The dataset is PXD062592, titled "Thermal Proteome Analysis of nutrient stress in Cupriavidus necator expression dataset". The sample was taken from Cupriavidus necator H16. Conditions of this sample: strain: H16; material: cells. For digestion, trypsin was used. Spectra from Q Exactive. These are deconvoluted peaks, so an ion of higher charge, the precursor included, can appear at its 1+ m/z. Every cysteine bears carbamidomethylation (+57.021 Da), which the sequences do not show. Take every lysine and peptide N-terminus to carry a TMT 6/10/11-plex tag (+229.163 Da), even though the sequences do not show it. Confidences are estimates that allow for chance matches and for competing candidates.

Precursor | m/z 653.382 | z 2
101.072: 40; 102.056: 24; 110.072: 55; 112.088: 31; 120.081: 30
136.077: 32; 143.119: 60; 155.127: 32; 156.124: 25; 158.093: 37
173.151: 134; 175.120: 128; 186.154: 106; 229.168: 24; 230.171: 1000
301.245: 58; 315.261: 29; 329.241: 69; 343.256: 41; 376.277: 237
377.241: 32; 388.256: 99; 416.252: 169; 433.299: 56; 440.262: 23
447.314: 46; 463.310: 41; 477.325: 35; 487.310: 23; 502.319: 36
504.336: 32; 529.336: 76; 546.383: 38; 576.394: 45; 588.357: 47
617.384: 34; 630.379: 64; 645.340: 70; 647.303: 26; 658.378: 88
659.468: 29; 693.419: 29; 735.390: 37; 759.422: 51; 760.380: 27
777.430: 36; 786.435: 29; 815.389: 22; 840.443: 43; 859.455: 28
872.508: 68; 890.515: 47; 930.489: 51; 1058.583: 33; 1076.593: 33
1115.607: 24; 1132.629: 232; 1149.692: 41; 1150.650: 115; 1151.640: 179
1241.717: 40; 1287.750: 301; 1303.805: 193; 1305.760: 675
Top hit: DGMNLVAK 0.90
PTMs: only the fixed ones | Chemical formula: C51[13C]8H102N12[15N]2O16S | Calculated monoisotopic mass: 1304.7528 Da | Intensity explained: 38% | Bond coverage: 4 of 7 | From protein: Trehalose-6-phosphate synthase (otsA, Q0KEJ1) | Order not shown by the fragments: D1-N4
Peak annotations: 376.28 is y(1), 447.31 is y(2), 546.38 is y(3), 659.47 is y(4), 647.30 is b(4), 760.38 is b(5), 859.46 is b(6), 930.49 is b(7), 1305.76 is prec, 230.17 is cleaved tag